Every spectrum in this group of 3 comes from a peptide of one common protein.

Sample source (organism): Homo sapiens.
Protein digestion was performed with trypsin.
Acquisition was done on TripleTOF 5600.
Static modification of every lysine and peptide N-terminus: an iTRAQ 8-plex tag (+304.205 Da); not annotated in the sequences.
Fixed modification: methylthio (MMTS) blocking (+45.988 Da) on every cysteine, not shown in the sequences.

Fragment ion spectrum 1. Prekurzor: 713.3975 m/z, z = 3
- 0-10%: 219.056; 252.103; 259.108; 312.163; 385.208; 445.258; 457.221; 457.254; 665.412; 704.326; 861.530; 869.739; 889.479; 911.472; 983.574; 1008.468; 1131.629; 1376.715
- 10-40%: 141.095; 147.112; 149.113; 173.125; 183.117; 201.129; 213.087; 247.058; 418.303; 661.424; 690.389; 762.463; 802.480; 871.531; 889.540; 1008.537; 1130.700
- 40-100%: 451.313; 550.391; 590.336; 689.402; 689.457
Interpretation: LGDVISIQPCPDVK
Probability correct: 0.99
Runners-up: none in contention
Marked peaks: internal PD 213.09; internal PC 247.06; internal GDVI 385.21; b1 418.30; y1 451.31; y2 550.39; b3 590.34; y3 665.41; b4 689.40; y4 762.46; a6 861.53; b6-H2O 871.53; b6 889.54; y5 911.47; b10 1376.72

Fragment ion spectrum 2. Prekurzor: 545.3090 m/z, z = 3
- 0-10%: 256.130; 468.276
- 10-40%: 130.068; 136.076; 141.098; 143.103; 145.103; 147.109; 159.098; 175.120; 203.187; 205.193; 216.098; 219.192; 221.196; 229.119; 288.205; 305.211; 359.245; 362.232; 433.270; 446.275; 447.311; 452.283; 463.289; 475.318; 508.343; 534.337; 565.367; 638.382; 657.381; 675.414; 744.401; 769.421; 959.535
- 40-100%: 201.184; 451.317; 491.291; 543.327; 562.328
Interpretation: WALSQSNPSALR
Probability correct: 0.90
Runners-up: none in contention
Marked peaks: y1 175.12; internal PSA 256.13; y2 288.21; tag ion 305.21; y3 359.25; y4 446.28; b1 491.29; a2 534.34; y5 543.33; b2 562.33; b3 675.41; y7 744.40; b6-H2O 959.54

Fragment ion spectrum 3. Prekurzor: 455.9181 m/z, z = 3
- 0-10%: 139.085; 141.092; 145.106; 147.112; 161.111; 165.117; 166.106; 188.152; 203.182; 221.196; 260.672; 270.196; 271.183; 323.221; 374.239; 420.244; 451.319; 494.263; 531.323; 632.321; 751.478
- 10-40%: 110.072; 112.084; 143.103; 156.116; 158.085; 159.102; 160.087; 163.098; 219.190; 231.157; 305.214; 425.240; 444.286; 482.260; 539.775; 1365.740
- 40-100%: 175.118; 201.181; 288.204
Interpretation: RSVSDNDIR
Probability correct: 0.99
Runners-up: none in contention
Marked peaks: y1 175.12; b1(2+) 231.16; y2 288.20; tag ion 305.21; b5(2+) 425.24; b6(2+) 482.26; b2-NH3 531.32; b7(2+) 539.78; precursor 1365.74

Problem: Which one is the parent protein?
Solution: Transitional endoplasmic reticulum ATPase (VCP, P55072).

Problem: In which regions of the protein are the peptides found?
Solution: LGDVISIQPCPDVK (96-109), WALSQSNPSALR (454-465), RSVSDNDIR (745-753).

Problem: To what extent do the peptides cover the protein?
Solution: 35 of 806 amino acid residues (4%).